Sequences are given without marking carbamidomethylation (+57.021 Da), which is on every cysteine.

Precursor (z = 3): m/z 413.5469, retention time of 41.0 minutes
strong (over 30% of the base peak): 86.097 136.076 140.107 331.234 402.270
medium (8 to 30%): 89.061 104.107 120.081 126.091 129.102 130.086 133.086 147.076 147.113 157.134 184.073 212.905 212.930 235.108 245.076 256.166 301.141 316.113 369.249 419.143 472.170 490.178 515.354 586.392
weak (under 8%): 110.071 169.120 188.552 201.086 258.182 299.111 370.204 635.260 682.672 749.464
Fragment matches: 147.11 is y1 | 331.23 is y2 | 402.27 is y3 | 515.35 is y4 | 258.18 is y4²⁺ | 586.39 is y5 | 749.46 is y6 | 419.14 is b4 | 490.18 is b5 | 129.10 is y1-H2O | 130.09 is y1-NH3 | 472.17 is b5-H2O | 147.08 is a2 | 201.09 is internal EA | 235.11 is internal AY | 245.08 is internal DE | 256.17 is internal AK[+56.0262] | 316.11 is internal DEA | 369.25 is internal IAK[+56.0262] | 86.10 is Imm-L/I | 136.08 is Imm-Y
Likeliest peptide: SSDEAYAIAK[+56.0262]K
Estimated confidence: strong, 90%
Modified residues: propionylation on K10
Share of listed intensity explained: 64%
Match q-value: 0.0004
Source protein: Succinate--CoA ligase [ADP-forming] subunit beta, mitochondrial (Sucla2, Q9Z2I9)
Location: 79-89
Species: Mus musculus

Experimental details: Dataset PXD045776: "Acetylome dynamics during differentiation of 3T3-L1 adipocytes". Sample from Mus musculus. Sample details: strain: 3T3-L1; material: differentiating adipocyte cells; extract: acetyl-lysine peptide immunoaffinity enrichment. Peptides were produced with trypsin as the protease. Data acquired on Q Exactive HF.